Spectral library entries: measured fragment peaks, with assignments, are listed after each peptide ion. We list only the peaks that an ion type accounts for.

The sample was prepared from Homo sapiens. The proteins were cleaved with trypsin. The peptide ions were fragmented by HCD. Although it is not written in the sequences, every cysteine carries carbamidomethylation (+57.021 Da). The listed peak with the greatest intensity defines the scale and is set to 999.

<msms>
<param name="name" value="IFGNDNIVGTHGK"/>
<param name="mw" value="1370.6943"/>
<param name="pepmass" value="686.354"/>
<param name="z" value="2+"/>
<mz_array>120.0811 129.1025 147.1131 185.1652 204.1347 205.0975 213.1602 233.1653 261.1603 318.1821 319.1410 341.1942 434.1684 442.2421 481.2532 499.2637 527.7689 547.2524 547.7673 556.2797 580.3217 598.3323 620.8083 621.3014 629.8142 644.2691 661.2958 677.8447 711.4164 757.3535 774.3806 825.4596 940.4863 1037.5015 1054.5298 1093.5404 1094.5271 1111.5514 1241.5963 1258.6196</mz_array>
<intensity_array>220 39 29 70 118 27 94 680 239 60 39 176 72 64 46 460 53 40 44 177 49 493 35 117 380 96 58 56 142 34 29 229 184 26 115 66 132 999 39 167</intensity_array>
<ann>"immonium F" "y1-H2O" "y1" "int(IV-CO)" "y2" "int(FG)" "int(IV)" "a2" "b2" "b3" "int(FGN)" "y3" "int(FGND)" "y4" "y5-H2O" "y5" "y10²⁺" "b5" "y11-NH3²⁺" "y11²⁺" "y6-H2O" "y6" "y12-H2O²⁺" "y12-NH3²⁺" "y12²⁺" "b6-NH3" "b6" "p-NH3²⁺" "y7" "b7-NH3" "b7" "y8" "y9" "y10-NH3" "y10" "y11-H2O" "y11-NH3" "y11" "y12-NH3" "y12"</ann>
</msms>
How sure: firm

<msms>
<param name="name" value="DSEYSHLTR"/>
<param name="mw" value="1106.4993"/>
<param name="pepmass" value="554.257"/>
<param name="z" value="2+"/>
<mz_array>110.0715 136.0760 175.0717 175.1193 185.0561 189.0874 199.0717 203.0666 217.0824 263.6591 276.1673 307.1754 314.0991 332.1098 338.1834 379.7021 388.7073 389.2517 444.2236 453.2289 487.7398 495.1737 496.7450 526.3113 545.2535 595.3333 613.3433 691.2698 701.2551 719.2650 758.3956 759.3789 776.4069 832.3488 887.4391 905.4499</mz_array>
<intensity_array>60 126 255 161 137 52 57 220 54 123 234 91 440 279 27 35 344 279 311 190 60 33 347 403 266 37 999 42 48 64 28 59 864 41 51 344</intensity_array>
<ann>"immonium H" "immonium Y" "a2" "y1" "b2-H2O" "int(SE-CO)" "int(SE-H2O)" "b2" "int(SE)" "y4²⁺" "y2" "y5²⁺" "b3-H2O" "b3" "int(SHL)" "y6-H2O²⁺" "y6²⁺" "y3" "y7-H2O²⁺" "y7²⁺" "y8-H2O²⁺" "b4" "y8²⁺" "y4" "p-H2O²⁺" "y5-H2O" "y5" "a6" "b6-H2O" "b6" "y6-H2O" "y6-NH3" "y6" "b7" "y7-H2O" "y7"</ann>
</msms>
How sure: firm

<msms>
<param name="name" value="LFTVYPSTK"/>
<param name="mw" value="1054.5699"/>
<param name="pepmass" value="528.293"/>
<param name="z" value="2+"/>
<mz_array>120.0811 129.1025 136.0760 147.1131 173.1288 201.1237 233.1653 248.1610 249.1240 261.1602 344.1978 362.2079 414.2360 432.2464 462.7462 519.2885 577.2997 595.3101 694.3785 795.4260 924.4831 942.4945</mz_array>
<intensity_array>651 85 112 57 115 85 757 46 60 257 62 60 52 619 219 155 56 518 236 999 98 181</intensity_array>
<ann>"immonium F" "y1-H2O" "immonium Y" "y1" "int(TV-CO)" "int(TV)" "a2" "y2" "int(FT)" "b2" "b3-H2O" "b3" "y4-H2O" "y4" "y8-H2O²⁺" "p-H2O²⁺" "y5-H2O" "y5" "y6" "y7" "y8-H2O" "y8"</ann>
</msms>
How sure: firm